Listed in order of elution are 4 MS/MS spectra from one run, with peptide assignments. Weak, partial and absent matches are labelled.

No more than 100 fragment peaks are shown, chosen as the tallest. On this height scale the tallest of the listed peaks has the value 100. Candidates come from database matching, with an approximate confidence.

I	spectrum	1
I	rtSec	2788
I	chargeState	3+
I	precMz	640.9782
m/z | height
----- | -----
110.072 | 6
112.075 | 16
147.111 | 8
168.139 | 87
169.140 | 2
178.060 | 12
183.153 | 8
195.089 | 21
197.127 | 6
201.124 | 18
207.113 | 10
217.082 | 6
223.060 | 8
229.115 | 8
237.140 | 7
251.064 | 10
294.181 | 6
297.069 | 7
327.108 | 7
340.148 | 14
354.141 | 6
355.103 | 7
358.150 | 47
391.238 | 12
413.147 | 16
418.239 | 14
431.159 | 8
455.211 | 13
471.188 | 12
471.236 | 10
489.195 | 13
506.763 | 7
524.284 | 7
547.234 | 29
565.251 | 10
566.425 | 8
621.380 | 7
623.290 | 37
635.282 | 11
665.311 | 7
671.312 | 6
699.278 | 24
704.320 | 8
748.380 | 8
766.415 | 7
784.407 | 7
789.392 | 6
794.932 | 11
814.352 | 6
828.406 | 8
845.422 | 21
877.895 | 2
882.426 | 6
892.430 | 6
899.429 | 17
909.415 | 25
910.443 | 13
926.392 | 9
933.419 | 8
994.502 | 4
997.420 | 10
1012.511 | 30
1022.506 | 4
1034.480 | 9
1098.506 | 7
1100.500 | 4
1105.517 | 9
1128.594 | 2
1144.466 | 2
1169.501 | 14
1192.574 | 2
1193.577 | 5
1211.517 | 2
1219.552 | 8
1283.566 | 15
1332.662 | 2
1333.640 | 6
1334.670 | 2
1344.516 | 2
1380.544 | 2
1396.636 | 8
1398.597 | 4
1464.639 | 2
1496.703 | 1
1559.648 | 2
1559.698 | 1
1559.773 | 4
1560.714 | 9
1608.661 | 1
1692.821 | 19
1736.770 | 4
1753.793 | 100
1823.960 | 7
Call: DLSLVH[+15.9949]SMIPLGSC[+57.0215]TM[+15.9949]K
Match confidence: very low, 35%
What each peak is: 147.111 -> y1 | 699.278 -> y6 | 909.415 -> y8 | 455.211 -> y8++ | 1022.506 -> y9 | 1692.821 -> y15 | 229.115 -> b2 | 899.429 -> b8 | 1012.511 -> b9 | 506.763 -> b9++ | 635.282 -> y6-CH4SO | 845.422 -> y8-CH4SO | 994.502 -> b9-H2O | 201.124 -> a2 | 110.072 -> imm H

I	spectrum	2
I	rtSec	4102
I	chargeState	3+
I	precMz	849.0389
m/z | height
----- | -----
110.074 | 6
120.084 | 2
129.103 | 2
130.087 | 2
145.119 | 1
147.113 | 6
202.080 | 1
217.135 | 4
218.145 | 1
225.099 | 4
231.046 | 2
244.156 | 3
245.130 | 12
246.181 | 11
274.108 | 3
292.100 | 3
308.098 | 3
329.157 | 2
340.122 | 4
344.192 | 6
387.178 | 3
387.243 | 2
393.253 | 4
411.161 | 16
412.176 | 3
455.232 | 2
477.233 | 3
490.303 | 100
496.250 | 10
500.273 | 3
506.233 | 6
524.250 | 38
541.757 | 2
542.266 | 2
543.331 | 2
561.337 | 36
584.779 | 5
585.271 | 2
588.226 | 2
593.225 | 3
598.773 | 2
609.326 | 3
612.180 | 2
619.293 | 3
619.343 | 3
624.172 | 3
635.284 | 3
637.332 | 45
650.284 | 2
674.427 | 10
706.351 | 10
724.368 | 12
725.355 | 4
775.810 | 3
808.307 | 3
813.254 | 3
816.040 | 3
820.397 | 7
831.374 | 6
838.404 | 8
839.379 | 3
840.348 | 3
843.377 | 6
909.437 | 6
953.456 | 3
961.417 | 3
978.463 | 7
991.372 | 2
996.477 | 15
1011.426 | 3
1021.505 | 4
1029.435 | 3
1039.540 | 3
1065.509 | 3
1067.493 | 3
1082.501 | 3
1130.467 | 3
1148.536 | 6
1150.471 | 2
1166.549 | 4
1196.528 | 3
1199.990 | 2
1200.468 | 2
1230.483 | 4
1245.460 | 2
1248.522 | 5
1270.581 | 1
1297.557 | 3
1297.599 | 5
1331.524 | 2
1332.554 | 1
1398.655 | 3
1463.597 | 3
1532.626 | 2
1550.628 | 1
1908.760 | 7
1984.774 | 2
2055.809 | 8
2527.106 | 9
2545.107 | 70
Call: SHEDTIISNASC[+57.0215]TT[+79.9663]NC[+57.0215]LAPFVK
Match confidence: very low, 25%
Also possible: SHEDTIISNASC[+57.0215]T[+79.9663]TNC[+57.0215]LAPFVK, very low, 15%; SHEDTIISNAS[+79.9663]C[+57.0215]TTNC[+57.0215]LAPFVK, very low, 15%; SHEDTIIS[+79.9663]NASC[+57.0215]TTNC[+57.0215]LAPFVK, very low, 10%
Too few site-determining ions to place the modification firmly.
What each peak is, taking the likeliest candidate: 147.113 -> y1 | 246.181 -> y2 | 393.253 -> y3 | 490.303 -> y4 | 561.337 -> y5 | 674.427 -> y6 | 225.099 -> b2 | 1984.774 -> b17 | 2055.809 -> b18 | 1150.471 -> b20++ | 1199.990 -> b21++ | 129.103 -> y1-H2O | 130.087 -> y1-NH3 | 1297.557 -> b12-H2O | 843.377 -> prec-NH3+++ | 2545.107 -> prec | 110.074 -> imm H | 120.084 -> imm F

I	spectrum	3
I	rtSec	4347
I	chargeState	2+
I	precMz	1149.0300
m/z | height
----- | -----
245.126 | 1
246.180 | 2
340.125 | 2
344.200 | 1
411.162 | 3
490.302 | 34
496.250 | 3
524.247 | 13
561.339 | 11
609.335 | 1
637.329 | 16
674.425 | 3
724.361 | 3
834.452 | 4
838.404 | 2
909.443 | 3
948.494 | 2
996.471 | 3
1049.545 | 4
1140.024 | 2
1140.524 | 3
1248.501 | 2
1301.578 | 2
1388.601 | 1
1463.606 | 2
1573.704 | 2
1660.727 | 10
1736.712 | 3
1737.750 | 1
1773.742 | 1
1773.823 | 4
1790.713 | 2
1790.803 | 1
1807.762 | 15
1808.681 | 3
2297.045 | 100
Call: HSDAIISNASC[+47.9847]TTNC[+57.0215]LAPFVK
Match confidence: high, 90%
Chemical formula: C95H153N27O35S2 | Calculated mass: 2296.0464 Da | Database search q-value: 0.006
What each peak is: 246.180 -> y2 | 490.302 -> y4 | 561.339 -> y5 | 674.425 -> y6 | 834.452 -> y7 | 948.494 -> y8 | 1049.545 -> y9 | 1301.578 -> y11 | 1388.601 -> y12 | 1573.704 -> y14 | 1660.727 -> y15 | 1773.823 -> y16 | 340.125 -> b3 | 411.162 -> b4 | 524.247 -> b5 | 637.329 -> b6 | 724.361 -> b7 | 838.404 -> b8 | 909.443 -> b9 | 996.471 -> b10 | 1248.501 -> b12 | 1463.606 -> b14 | 1736.712 -> b16 | 1807.762 -> b17 | 1790.713 -> b17-NH3 | 496.250 -> a5 | 609.335 -> a6 | 1140.024 -> prec-H2O++ | 1140.524 -> prec-NH3++ | 2297.045 -> prec

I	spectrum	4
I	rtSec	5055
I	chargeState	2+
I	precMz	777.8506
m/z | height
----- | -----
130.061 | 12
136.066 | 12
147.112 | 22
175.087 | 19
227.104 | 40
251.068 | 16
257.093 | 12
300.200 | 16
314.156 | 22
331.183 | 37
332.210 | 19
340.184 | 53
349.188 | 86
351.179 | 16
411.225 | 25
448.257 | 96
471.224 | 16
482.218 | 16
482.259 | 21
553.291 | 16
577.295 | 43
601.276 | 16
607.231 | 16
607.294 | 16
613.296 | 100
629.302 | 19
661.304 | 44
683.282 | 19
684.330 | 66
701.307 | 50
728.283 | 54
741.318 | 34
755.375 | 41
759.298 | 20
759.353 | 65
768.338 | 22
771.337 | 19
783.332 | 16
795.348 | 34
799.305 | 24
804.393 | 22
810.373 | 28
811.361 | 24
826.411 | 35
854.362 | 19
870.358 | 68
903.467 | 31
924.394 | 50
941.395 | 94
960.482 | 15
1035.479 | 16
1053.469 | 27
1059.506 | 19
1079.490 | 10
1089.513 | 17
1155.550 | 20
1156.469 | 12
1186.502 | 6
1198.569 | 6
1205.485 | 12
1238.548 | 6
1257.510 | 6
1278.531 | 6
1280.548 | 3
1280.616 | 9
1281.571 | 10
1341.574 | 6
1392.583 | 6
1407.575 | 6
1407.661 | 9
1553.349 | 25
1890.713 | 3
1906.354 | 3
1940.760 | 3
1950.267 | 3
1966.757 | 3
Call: WSPELAAAS[+79.9663]EVWK selected as M+1
Match confidence: moderate, 65%
What each peak is: 147.112 -> y1 | 941.395 -> y8 | 1280.616 -> y11 | 613.296 -> b5 | 684.330 -> b6 | 755.375 -> b7 | 826.411 -> b8 | 1407.575 -> b12 | 351.179 -> y6-H3PO4++ | 924.394 -> y8-NH3 | 768.338 -> prec-H2O++ | 340.184 -> PEL internal | 411.225 -> PELA internal | 482.259 -> PELAA internal

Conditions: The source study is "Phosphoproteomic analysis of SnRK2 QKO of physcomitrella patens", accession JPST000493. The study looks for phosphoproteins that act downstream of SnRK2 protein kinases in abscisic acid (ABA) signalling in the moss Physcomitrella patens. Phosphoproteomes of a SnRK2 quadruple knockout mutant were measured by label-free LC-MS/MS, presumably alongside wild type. Proteolytic enzyme: trypsin. Which instrument? TripleTOF 5600.